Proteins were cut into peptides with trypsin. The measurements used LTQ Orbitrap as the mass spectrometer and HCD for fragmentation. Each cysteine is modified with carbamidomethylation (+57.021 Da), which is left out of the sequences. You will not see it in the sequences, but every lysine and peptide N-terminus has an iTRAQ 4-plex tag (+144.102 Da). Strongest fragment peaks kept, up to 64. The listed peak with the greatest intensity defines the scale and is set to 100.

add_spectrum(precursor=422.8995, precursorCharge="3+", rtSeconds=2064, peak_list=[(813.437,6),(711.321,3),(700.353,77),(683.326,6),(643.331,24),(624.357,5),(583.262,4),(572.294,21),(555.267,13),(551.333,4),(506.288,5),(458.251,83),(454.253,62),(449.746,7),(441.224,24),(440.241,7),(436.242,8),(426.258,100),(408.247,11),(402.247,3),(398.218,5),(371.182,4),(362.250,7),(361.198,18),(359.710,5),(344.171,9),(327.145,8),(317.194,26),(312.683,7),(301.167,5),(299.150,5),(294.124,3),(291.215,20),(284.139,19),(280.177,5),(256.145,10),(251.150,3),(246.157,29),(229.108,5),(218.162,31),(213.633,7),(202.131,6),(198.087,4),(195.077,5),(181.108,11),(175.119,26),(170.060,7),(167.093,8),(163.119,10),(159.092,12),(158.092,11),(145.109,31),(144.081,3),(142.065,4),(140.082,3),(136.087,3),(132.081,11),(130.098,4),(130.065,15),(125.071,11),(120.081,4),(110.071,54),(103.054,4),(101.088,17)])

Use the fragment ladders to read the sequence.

For precursor m/z 422.8995 and charge 3+: neutral mass 1265.677 Da.

Reading the y ions from the C-terminus, with water plus a proton (19.018) as the start:
y1 175.119: +156.101 = R
y2 361.198: +186.079 = W
y3 458.251: +97.053 = P
y4 572.294: +114.043 = N
y5 643.331: +71.037 = A
y6 700.353: +57.022 = G
y7 813.437: +113.084 = L/I
End of the y ladder to MH+: 453.25 = an unresolved gap

The b series is read from the N-terminus and starts from a proton (1.007):
b1 246.157: +245.150 = T with the terminal +144.10
b2 317.194: +71.037 = A
b3 454.253: +137.059 = H
b5 624.357: +170.104 = a gap that may be A + V, or G + L/I (this step gives no order)

The peptide in the match is TAHLGANPWR, at 1265.675 Da by calculation. The steps do not tell L from I, so the letters chosen there are not shown by the ladders.

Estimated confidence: very strong, 99%
Peak annotations: 426.26 a3 | 458.25 y3 | 700.35 y6 | 454.25 b3 | 110.07 Imm-H | 218.16 a1 | 145.11 intact tag | 246.16 b1 | 317.19 b2 | 175.12 y1 | 643.33 y5 | 441.22 y3-NH3 | 572.29 y4 | 284.14 int PW | 361.20 y2 | 555.27 y4-NH3 | 159.09 Imm-W | 158.09 y1-NH3 | 256.15 int PW-CO | 344.17 y2-NH3 | 436.24 b3-H2O | 312.68 b5++ | 440.24 y3-H2O | 813.44 y7 | 683.33 y6-NH3 | 624.36 b5 | 251.15 int HL